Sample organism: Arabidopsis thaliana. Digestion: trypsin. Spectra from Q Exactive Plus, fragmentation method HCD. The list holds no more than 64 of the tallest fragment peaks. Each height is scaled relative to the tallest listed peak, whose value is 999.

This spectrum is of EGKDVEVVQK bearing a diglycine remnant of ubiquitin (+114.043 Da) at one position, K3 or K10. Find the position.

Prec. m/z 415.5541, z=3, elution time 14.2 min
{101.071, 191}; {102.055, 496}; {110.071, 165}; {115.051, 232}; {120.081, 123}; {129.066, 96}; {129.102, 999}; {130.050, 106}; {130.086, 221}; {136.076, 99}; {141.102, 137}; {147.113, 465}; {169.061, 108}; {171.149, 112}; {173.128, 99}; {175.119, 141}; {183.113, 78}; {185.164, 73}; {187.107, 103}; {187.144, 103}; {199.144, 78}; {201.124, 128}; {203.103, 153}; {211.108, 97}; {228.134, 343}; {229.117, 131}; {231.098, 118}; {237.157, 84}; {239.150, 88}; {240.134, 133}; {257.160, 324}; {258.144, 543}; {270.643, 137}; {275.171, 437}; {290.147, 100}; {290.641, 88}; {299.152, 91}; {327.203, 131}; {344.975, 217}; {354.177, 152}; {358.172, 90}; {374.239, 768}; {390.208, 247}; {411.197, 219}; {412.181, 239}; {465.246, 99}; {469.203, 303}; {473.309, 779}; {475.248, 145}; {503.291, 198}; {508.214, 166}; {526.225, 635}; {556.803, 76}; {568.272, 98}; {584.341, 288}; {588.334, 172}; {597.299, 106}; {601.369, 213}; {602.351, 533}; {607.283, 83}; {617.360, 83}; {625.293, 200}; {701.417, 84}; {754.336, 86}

The modification sits at K3, so the peptide is EGK[GG]DVEVVQK. Ion(s) y3 at 374.239, y4 at 473.309 and y5 at 602.351: match for K3, no match for K10.

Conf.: confident, 99%
Peak annotations: 147.113 (y1), 275.171 (y2), 374.239 (y3), 473.309 (y4), 237.157 (y4++), 602.351 (y5), 701.417 (y6), 129.102 (y1-H2O), 130.086 (y1-NH3), 257.160 (y2-H2O), 258.144 (y2-NH3), 584.341 (y5-H2O), 169.061 (b2-H2O), 411.197 (b3-H2O), 412.181 (b3-NH3), 526.225 (b4-H2O), 625.293 (b5-H2O), 754.336 (b6-H2O), 102.055 (a1), 171.149 (int VV-CO), 199.144 (int VV), 201.124 (int VE-CO), 211.108 (int VE-H2O), 228.134 (int VQ), 229.117 (int VE), 327.203 (int VVQ), 358.172 (int K[GG]D), 101.071 (Q immonium)